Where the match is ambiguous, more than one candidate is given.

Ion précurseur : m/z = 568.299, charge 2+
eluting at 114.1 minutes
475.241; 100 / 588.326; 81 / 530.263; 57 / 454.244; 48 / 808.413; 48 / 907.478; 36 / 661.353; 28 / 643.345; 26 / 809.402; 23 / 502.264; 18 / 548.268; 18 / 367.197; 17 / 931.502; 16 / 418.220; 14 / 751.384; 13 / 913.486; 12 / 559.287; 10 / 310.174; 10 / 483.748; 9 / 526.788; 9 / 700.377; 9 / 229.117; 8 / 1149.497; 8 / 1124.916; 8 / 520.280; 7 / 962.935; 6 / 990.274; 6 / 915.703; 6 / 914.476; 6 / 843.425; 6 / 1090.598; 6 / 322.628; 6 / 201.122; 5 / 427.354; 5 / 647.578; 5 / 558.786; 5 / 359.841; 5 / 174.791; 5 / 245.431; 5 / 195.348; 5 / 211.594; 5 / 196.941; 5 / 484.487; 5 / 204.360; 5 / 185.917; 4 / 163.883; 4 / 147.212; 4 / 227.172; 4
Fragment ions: 201.12 (a2), 229.12 (b2), 310.17 (b3-H2O), 367.20 (b4-H2O), 418.22 (y3), 454.24 (y8²⁺), 475.24 (y4), 520.28 (a5), 530.26 (b5-H2O), 548.27 (b5), 559.29 (precursor-H2O²⁺), 588.33 (y5), 643.35 (b6-H2O), 661.35 (b6), 700.38 (b7-H2O), 751.38 (y6), 808.41 (y7), 907.48 (y8), 913.49 (b9-H2O), 914.48 (b9-NH3), 931.50 (b9)
Best candidate: EVVGYLGGRW, probability 0.99
Modifications: none; Monoisotopic mass: 1134.5822 Da; Share of listed intensity explained: 76%; Species: Homo sapiens; Neutral mass: 1134.583 Da

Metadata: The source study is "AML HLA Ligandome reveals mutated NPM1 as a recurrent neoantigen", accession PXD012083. Sampled organism(s): Homo sapiens. Experimental condition: material: peripheral blood mononuclear cells; clinical group: acute myeloid leukemia; extract: HLA-bound peptides (immunoprecipitation). No enzymatic digestion preceded the measurement of these peptides. Fragmentation type: CID.